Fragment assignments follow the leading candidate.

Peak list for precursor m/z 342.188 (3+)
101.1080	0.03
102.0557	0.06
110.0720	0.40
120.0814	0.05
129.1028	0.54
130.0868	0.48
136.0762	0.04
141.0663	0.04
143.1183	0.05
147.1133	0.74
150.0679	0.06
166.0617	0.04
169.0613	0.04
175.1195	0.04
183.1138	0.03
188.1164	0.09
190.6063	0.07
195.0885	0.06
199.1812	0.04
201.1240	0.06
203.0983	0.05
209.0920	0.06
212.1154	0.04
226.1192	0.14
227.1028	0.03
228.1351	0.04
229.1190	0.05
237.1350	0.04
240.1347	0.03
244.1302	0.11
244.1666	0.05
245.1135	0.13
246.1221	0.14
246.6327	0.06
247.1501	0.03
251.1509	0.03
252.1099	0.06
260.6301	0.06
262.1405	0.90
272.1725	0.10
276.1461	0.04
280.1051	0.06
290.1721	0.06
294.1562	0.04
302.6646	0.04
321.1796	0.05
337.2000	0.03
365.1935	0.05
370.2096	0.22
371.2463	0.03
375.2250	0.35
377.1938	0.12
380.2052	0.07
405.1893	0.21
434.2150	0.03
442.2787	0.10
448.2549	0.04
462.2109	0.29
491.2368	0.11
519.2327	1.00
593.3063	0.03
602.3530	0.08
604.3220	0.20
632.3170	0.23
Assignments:
101.1080 → K immonium
102.0557 → a1
110.0720 → H immonium
129.1028 → y1-H2O
130.0868 → y1-NH3
147.1133 → y1
169.0613 → b2-H2O
188.1164 → y3^2+
195.0885 → internal HG
201.1240 → internal IN(deam)-CO
203.0983 → b4-H2O^2+
228.1351 → internal GGL
229.1190 → internal IN(deam)
237.1350 → internal VH
244.1302 → y2-H2O
245.1135 → y2-NH3
252.1099 → internal HGG
262.1405 → y2
294.1562 → internal GVH
365.1935 → internal HGGL
370.2096 → y7^2+
375.2250 → y3
405.1893 → b4-H2O
448.2549 → y9^2+
462.2109 → b5-H2O
519.2327 → b6-H2O
602.3530 → y6
632.3170 → b7-H2O
Ranked matches:
1. EGVHGGLIN(deam)K [firm]
Explained intensity: 74%; Cleavages seen: 6 of 9; Neutral mass: 1023.542 Da; Order not shown by the fragments: G2-V3, G5-L7

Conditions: Sample species: Homo sapiens. Conditions of this sample: material: colorectal tissue, microdissected cells (FFPE); clinical group: normal mucosa. Peptides were generated by digestion with trypsin. The data were collected using HCD fragmentation.